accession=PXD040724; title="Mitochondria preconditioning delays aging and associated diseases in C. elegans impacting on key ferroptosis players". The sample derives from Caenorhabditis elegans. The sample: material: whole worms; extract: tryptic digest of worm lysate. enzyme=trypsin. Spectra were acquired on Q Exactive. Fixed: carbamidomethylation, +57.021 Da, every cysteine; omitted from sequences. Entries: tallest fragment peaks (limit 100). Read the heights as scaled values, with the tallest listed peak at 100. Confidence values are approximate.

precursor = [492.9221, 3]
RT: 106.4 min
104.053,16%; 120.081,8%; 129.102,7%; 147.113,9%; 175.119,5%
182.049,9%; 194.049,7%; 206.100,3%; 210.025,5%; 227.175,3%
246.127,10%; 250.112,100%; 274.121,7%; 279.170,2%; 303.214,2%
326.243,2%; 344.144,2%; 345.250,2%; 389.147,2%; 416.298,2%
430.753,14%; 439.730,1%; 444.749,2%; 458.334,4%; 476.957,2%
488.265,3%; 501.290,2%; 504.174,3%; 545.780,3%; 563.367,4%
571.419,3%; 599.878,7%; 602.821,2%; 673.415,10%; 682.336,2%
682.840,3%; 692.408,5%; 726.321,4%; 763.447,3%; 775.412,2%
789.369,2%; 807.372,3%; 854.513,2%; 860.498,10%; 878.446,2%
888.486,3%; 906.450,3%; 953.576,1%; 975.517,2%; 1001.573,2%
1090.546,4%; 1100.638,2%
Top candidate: ICLDDPAEFLKR [confident]
Mods: only the fixed ones
Formula: C65H105N17O20S
Calculated monoisotopic mass: 1475.7443 Da
Mass error: +0.1 ppm
Intensity explained: 29%
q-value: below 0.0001
Protein: Protein phosphatase inhibitor 2 (szy-2, Q9N537)
Residues: 19-30
Protein's organism: Caenorhabditis elegans
Neutral mass: 1475.744 Da
Peak identities: 120.08 imm(F) | 175.12 y(1) | 246.13 a(2) | 274.12 b(2) | 303.21 y(2) | 344.14 internal LDD | 389.15 internal CLD | 416.30 y(3) | 430.75 y(7)++ | 488.27 y(8)++ | 504.17 internal CLDD | 545.78 y(9)++ | 563.37 y(4) | 682.34 y(11)++ | 682.84 y(11)++ M+1 | 692.41 y(5) | 763.45 y(6) | 860.50 y(7) | 975.52 y(8) | 1090.55 y(9)